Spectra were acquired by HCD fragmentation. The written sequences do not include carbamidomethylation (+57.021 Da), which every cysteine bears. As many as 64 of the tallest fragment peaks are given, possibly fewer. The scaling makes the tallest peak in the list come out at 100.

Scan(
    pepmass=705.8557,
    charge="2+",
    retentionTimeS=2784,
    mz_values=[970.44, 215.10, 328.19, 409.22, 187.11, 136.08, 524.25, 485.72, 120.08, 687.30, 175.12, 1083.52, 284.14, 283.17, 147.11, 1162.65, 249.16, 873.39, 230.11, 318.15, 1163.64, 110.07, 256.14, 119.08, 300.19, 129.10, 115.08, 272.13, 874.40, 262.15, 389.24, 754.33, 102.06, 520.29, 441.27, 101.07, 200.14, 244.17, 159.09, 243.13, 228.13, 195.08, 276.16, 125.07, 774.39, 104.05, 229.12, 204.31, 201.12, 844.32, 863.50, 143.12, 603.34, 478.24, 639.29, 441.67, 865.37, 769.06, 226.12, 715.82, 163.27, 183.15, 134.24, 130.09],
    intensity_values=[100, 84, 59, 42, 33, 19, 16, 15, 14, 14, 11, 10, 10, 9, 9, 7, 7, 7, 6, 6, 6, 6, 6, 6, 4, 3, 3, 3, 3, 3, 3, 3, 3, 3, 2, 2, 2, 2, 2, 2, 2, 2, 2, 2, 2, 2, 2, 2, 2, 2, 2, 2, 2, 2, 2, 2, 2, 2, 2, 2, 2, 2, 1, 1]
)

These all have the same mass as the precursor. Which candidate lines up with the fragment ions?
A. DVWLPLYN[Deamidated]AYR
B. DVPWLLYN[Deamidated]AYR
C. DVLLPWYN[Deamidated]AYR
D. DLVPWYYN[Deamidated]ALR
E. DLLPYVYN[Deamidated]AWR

DVLLPWYN[Deamidated]AYR, labeled C. Match counts for b and y ions: 5 for A, 5 for B, 11 for C, 5 for D and 2 for E.

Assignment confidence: confident, 99%
Interpreted peaks: {"y1+": 175.12, "y3+": 409.22, "y4+": 524.25, "y5+": 687.30, "y6+": 873.39, "y7+": 970.44, "y7++": 485.72, "y8+": 1083.52, "b2+": 215.10, "b3+": 328.19, "b4+": 441.27, "a2+": 187.11, "a3+": 300.19, "int PW-CO": 256.14, "int PW": 284.14, "imm(Y)": 136.08, "imm(W)": 159.09}